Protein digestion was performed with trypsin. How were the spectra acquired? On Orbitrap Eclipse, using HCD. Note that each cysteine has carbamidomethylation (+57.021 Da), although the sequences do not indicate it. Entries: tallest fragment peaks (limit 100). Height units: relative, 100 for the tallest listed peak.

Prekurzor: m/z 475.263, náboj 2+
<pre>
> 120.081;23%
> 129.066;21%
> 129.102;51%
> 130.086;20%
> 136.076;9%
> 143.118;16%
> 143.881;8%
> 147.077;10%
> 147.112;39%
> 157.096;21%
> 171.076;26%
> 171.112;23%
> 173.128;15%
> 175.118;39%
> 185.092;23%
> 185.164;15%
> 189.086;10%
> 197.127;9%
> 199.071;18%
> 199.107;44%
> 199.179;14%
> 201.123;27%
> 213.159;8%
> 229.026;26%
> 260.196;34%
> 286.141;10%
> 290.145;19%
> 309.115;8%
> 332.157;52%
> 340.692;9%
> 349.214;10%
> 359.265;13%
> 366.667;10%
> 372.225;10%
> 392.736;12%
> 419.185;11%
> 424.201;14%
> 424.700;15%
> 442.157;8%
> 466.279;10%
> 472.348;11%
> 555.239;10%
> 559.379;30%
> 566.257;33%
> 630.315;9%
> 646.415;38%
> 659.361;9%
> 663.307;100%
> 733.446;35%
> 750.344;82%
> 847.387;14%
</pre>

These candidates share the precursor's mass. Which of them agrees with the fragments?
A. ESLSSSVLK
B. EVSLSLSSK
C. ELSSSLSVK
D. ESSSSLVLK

D. Matched b and y ions: 4 for A, 1 for B, 1 for C and 7 for D.

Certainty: 99%
Matched peaks:
* 129.102 = y1-H2O
* 130.086 = y1-NH3
* 147.112 = y1
* 189.086 = a2
* 199.071 = b2-H2O
* 260.196 = y2
* 359.265 = y3
* 472.348 = y4
* 559.379 = y5
* 646.415 = y6
* 733.446 = y7
Likely interfering peptide: TPSPFEDR, charge 2, m/z 474.72; its peaks: y1 175.118, b2 199.107, b3 286.141, y2 290.145, y3 419.185, y4 566.257, y5 663.307, y6 750.344, y7 847.387